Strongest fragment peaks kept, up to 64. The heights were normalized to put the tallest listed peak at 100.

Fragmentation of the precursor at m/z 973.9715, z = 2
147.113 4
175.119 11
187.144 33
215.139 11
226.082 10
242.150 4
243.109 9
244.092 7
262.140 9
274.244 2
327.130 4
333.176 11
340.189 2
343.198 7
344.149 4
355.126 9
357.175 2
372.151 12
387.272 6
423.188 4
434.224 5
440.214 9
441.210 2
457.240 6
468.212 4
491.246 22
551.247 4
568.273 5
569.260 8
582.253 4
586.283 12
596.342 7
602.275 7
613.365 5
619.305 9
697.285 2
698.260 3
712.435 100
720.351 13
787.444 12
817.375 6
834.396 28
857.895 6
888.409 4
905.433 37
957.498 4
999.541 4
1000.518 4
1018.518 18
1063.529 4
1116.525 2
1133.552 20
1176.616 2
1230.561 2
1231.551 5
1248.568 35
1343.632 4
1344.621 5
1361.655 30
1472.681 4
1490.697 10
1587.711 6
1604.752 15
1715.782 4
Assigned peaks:
m/z 147.11: y1 +K
m/z 262.14: y2 +D
m/z 333.18: y3 +A
m/z 434.22: y4 +T
m/z 491.25: y5 +G
m/z 619.31: y6 +Q
m/z 720.35: y7 +T
m/z 834.40: y8 +N
m/z 905.43: y9 +A
m/z 1018.52: y10 +L
m/z 1133.55: y11 +D
m/z 1248.57: y12 +D
m/z 1361.66: y13 +L
m/z 1490.70: y14 +E
m/z 1604.75: y15 +N
m/z 215.14: b2 +TL
m/z 343.20: b3 +Q
m/z 457.24: b4 +N
m/z 586.28: b5 +E
m/z 602.28: y6-NH3
m/z 817.38: y8-NH3
m/z 888.41: y9-NH3
m/z 1116.53: y11-NH3
m/z 1230.56: y12-H2O
m/z 1231.55: y12-NH3
m/z 1343.63: y13-H2O
m/z 1344.62: y13-NH3
m/z 1472.68: y14-H2O
m/z 1587.71: y15-NH3
m/z 1715.78: y16-NH3
m/z 857.90: y16-H2O^2+
m/z 440.21: b4-NH3
m/z 568.27: b5-H2O
m/z 569.26: b5-NH3
m/z 187.14: a2
m/z 226.08: int NE-H2O
m/z 242.15: int LQ
m/z 243.11: int QN
m/z 244.09: int NE
m/z 357.18: int NEL
m/z 372.15: int QNE
Peptide matches:
1. TLQNELDDLANTQGTADK (confident, 99%)
Mods: none | Formula: C79H131N23O34 | Matched intensity: 69% | Bonds covered: 16 of 17 | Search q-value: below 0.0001 | Source protein: Myosin heavy chain, non-muscle (zip, Q99323) | Protein positions: 1592-1609 | Protein's organism: Drosophila melanogaster

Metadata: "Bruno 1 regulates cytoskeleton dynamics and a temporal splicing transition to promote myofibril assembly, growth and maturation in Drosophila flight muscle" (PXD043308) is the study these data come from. Derived from Drosophila melanogaster. Experimental condition: material: flight muscle. Digest: trypsin. Fragmentation by HCD; spectra measured on Q Exactive HF.